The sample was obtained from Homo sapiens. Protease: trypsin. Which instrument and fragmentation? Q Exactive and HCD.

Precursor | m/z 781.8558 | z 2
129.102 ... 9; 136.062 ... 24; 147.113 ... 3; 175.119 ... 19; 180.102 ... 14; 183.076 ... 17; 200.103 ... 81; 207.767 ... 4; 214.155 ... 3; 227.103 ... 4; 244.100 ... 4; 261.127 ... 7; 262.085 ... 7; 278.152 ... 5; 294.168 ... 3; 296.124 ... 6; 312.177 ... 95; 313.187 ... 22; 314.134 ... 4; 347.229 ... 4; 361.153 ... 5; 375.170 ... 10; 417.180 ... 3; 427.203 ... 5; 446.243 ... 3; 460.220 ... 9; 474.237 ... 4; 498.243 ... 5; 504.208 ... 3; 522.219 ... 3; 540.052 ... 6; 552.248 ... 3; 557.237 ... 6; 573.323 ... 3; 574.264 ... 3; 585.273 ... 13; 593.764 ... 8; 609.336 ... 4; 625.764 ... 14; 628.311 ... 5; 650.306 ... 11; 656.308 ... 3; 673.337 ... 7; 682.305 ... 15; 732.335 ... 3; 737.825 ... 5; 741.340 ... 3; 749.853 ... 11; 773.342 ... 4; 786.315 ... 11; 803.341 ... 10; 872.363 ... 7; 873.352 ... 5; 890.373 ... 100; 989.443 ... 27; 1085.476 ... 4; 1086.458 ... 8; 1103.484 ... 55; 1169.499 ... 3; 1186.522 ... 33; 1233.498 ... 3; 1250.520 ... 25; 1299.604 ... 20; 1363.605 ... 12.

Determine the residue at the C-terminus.
Arginine [R].

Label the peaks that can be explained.
y1 +R	175.12
y2 +H	312.18
y3 +D	427.20
y4 +A	498.24
y5 +S	585.27
y6 +W[+31.9898]	803.34
y7 +S	890.37
y8 +V	989.44
y9 +N	1103.48
y9^2	552.25
y10 +M[+15.9949]	1250.52
y10^2	625.76
y11 +I	1363.61
y11^2	682.31
b2 +AQ	200.10
b3 +I	313.19
b4 +M[+15.9949]	460.22
b5 +N	574.26
b6 +V	673.34
y2-H2O	294.17
y6-NH3	786.32
y7-H2O	872.36
y7-NH3	873.35
y9-H2O	1085.48
y9-NH3	1086.46
y10-CH4SO	1186.52
y10-CH4SO^2	593.76
y11-CH4SO	1299.60
y11-CH4SO^2	650.31
y12-NH3^2	737.83
b2-NH3	183.08
b5-NH3	557.24
b6-CH4SO	609.34
b6-NH3	656.31
precursor-CH4SO^2	749.85
precursor-NH3^2	773.34
internal-IM[+15.9949]	261.13
internal-M[+15.9949]N	262.09
internal-M[+15.9949]NV	361.15
internal-IM[+15.9949]N	375.17
internal-IM[+15.9949]NV	474.24

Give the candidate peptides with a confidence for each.
1. AQIM[+15.9949]NVSW[+31.9898]SADHR (prob. 90%)

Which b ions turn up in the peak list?
b2, b3, b4, b5 and b6.

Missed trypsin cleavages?
None present.